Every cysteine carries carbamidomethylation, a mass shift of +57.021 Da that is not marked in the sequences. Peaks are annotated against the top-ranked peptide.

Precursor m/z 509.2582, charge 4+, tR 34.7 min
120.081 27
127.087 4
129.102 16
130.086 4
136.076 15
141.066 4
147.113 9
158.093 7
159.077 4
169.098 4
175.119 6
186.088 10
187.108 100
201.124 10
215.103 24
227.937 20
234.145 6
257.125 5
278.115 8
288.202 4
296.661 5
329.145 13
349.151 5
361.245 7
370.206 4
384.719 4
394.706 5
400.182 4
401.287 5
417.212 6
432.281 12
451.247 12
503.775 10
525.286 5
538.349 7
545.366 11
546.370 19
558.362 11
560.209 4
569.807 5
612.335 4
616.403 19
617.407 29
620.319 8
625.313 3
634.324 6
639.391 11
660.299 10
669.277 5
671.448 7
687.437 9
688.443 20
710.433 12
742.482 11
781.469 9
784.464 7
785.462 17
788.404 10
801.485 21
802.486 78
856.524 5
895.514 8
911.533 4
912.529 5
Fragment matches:
ion	m/z
immonium F	120.08
y1-NH3	158.09
y1	175.12
y2	288.20
b4-CH4SO	370.21
y3	401.29
y9-NH3^2	503.78
y4	538.35
y10^2	569.81
b6	620.32
y11-H2O^2	625.31
y11^2	634.32
y5	639.39
y6	710.43
y7	781.47
y8	895.51
Likeliest peptide: AKM[Oxidation]SSVFEDQNAATHLIR (confidence 99%)
Mods: oxidation on M3 | Formula: C86H140N26O29S | Monoisotopic mass: 2033.0000 Da | Error: +1.8 ppm | Cleavages seen: 11 of 17 | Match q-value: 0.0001 | Neutral mass: 2033.004 Da | Order not shown by the fragments: A1-V6, D9-Q10

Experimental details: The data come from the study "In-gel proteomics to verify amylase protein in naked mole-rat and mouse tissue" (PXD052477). The study covers Mus musculus and Heterocephalus glaber. The sample: extract: in-gel tryptic digest. For digestion, trypsin was used. Tandem mass spectra were obtained on Orbitrap Exploris 480 by means of HCD fragmentation.